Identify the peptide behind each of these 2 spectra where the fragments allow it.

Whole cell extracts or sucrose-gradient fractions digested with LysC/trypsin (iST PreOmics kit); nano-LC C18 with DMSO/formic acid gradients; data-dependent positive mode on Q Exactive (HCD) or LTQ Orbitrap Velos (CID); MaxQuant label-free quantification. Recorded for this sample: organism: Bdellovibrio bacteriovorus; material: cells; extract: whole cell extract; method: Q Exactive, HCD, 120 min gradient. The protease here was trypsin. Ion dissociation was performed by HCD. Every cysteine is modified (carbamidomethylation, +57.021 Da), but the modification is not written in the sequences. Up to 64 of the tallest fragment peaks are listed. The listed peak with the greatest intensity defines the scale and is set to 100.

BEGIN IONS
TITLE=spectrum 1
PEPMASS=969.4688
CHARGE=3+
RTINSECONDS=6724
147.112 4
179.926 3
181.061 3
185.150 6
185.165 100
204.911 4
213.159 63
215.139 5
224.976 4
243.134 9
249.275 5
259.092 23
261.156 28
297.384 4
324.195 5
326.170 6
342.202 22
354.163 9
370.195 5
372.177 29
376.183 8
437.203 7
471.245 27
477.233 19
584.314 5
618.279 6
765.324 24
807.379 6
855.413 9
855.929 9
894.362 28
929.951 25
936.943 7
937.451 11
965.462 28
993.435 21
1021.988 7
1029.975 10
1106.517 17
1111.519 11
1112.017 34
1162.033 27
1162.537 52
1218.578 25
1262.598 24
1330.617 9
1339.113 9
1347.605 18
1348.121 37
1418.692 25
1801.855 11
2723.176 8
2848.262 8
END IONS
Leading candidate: VIEELTYEGYGPHGVGVIVECQTDNK [0.70]; else VIEEITYEGYGPHGVGVIVECQTDNK [0.25]
These differ only by I and L, which have the same mass.
Assignments (first sequence): 147.112 is y1; 185.165 is a2; 213.159 is b2; 215.139 is internal LT; 243.134 is internal IE; 259.092 is internal EE; 261.156 is y2; 324.195 is b3-H2O; 342.202 is b3; 354.163 is internal IEE-H2O; 372.177 is internal IEE; 376.183 is y3; 471.245 is b4; 477.233 is y4; 765.324 is y6; 855.413 is y16²⁺; 894.362 is y7; 936.943 is y17²⁺; 937.451 is y17²⁺+i; 965.462 is y18²⁺; 993.435 is y8; 1029.975 is y19²⁺; 1106.517 is y9; 1111.519 is y20²⁺; 1162.033 is y21²⁺; 1162.537 is y21²⁺+i; 1218.578 is y22²⁺; 1262.598 is y11; 1339.113 is y24-NH3²⁺; 1347.605 is y24²⁺; 1418.692 is y13

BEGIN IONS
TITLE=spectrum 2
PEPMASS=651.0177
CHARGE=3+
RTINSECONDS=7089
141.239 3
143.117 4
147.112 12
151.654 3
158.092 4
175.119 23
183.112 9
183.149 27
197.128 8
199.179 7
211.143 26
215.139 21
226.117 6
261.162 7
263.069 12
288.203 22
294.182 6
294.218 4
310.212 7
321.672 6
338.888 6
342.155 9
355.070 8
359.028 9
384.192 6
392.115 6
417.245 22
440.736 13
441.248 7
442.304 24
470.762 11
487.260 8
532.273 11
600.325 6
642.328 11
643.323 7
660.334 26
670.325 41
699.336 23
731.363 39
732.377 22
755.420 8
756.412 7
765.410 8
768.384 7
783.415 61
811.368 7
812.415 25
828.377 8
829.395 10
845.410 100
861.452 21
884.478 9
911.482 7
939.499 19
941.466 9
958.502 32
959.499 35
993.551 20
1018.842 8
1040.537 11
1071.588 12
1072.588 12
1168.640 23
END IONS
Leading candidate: FGHQSLIPLLNAQDELR [0.50]; else FGHQSIIPLLNAQDELR [0.50]
These differ only by I and L, which have the same mass.
Assignments (first sequence): 158.092 is y1-NH3; 175.119 is y1; 183.149 is internal IP-CO; 211.143 is internal IP; 288.203 is y2; 342.155 is b3; 417.245 is y3; 440.736 is b8²⁺; 532.273 is y4; 642.328 is y5-H2O; 660.334 is y5; 670.325 is b6; 731.363 is y6; 755.420 is a7; 765.410 is b7-H2O; 783.415 is b7; 828.377 is y7-NH3; 845.410 is y7; 941.466 is y8-NH3; 958.502 is y8; 959.499 is y8+i; 993.551 is b9; 1071.588 is y9; 1072.588 is y9+i; 1168.640 is y10